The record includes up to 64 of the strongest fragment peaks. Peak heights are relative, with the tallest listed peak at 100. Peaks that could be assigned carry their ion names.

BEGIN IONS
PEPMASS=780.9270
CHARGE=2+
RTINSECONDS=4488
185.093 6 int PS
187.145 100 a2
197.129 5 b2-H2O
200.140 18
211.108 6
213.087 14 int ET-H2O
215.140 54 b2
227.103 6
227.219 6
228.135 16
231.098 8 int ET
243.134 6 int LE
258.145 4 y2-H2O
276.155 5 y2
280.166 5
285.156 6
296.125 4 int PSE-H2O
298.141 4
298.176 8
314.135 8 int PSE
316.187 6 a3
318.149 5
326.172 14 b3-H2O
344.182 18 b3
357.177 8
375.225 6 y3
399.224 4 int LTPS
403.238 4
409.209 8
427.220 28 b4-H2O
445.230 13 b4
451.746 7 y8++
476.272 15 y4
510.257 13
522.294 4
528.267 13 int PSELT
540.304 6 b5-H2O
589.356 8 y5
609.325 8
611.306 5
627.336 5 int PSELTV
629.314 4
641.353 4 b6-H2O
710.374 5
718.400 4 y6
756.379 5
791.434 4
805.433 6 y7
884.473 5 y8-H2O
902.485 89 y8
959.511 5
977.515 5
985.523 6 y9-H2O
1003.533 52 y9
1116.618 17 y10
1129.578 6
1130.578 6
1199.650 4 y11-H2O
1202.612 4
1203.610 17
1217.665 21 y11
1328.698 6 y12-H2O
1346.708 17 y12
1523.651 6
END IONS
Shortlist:
1. TLETLTPSELTVEK, very strong, 99%
Error: +6.4 ppm
Organism: Danio rerio
Neutral mass: 1559.839 Da
Order not fixed by the main ion series: T1-L2, E13-K14

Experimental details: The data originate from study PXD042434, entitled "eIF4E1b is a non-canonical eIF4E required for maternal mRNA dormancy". Sample source (organism): Danio rerio. Peptides were generated by digestion with trypsin. Fragmentation method: HCD.